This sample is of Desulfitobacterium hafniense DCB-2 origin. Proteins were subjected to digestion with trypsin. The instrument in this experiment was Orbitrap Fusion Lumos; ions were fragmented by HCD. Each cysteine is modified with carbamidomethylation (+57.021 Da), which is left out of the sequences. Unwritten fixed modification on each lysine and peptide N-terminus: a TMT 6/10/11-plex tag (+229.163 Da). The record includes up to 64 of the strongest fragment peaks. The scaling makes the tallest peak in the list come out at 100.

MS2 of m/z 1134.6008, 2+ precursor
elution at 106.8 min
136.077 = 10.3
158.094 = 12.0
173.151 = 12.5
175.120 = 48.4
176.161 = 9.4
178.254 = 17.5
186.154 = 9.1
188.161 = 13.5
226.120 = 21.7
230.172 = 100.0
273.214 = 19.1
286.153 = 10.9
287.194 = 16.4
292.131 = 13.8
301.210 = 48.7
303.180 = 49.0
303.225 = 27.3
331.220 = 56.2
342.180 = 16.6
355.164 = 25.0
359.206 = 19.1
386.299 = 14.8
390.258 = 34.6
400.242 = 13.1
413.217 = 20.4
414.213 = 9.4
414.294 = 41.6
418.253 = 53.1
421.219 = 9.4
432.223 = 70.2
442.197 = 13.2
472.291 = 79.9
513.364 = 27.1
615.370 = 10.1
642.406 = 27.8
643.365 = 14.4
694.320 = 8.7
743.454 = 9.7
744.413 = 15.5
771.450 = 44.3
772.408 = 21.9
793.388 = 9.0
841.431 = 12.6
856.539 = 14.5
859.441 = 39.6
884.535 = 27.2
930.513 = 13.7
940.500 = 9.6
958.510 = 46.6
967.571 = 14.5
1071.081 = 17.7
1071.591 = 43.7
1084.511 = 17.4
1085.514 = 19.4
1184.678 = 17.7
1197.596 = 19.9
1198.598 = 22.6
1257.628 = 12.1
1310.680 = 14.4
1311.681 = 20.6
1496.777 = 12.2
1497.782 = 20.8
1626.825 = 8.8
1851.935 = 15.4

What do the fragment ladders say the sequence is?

With m/z 1134.6008 and charge 2+, the precursor has a neutral mass of 2267.187 Da.

y series from the C-terminal end, starting value H2O + H+ (19.018):
y1 175.120: +156.102 = R
y2 303.180: +128.060 = Q
y3 432.223: +129.043 = E
y5 694.320: +262.097 = a gap consistent with D + F, or M + M
y6 793.388: +99.068 = V
y8 1084.511: +291.123 = a gap consistent with Q + Y
y9 1197.596: +113.085 = L/I
y10 1310.680: +113.084 = L/I
y(n) 1496.777: +186.097 = a gap consistent with W, or S + V
Going from the last y ion to the whole peptide (MH+): 771.42 = a gap (residues unknown)

b-ion series, N-terminus onward, starting at 1.007 (a proton):
b1 331.220: +330.213 = T with the terminal +229.16
b2 418.253: +87.033 = S
b4 643.365: +225.112 = a gap consistent with P + Q
b5 772.408: +129.043 = E
b6 859.441: +87.033 = S
b7 958.510: +99.069 = V
b8 1071.591: +113.081 = L/I
b9 1184.678: +113.087 = L/I

Combined: TS<gap 225.112>ESVLL<gap 291.123>V<gap 262.097>EQR. These steps give only the mass of each gap. Each L may be isoleucine.

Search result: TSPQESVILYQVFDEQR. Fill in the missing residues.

The gap of 225.112 is PQ, calculated 225.111.
The gap of 291.123 is YQ, calculated 291.122.
The gap of 262.097 is FD, calculated 262.095.
Peptide mass: 2267.164 Da (calculated).

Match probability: 99%
Fragment annotation: 136.077 imm Y, 158.094 y1-NH3, 175.120 y1, 226.120 PQ internal, 230.172 tag ion, 286.153 y2-NH3, 292.131 YQ internal, 303.180 y2, 303.225 a1, 331.220 b1, 355.164 PQE internal, 390.258 a2, 400.242 b2-H2O, 414.213 y3-H2O, 418.253 b2, 432.223 y3, 442.197 SPQE internal, 615.370 a4, 643.365 b4, 694.320 y5, 744.413 a5, 772.408 b5, 793.388 y6, 841.431 b6-H2O, 859.441 b6, 930.513 a7, 940.500 b7-H2O, 958.510 b7, 1071.591 b8, 1084.511 y8, 1085.514 y8 isotope, 1184.678 b9, 1197.596 y9, 1198.598 y9 isotope, 1310.680 y10, 1311.681 y10 isotope, 1496.777 y12, 1497.782 y12 isotope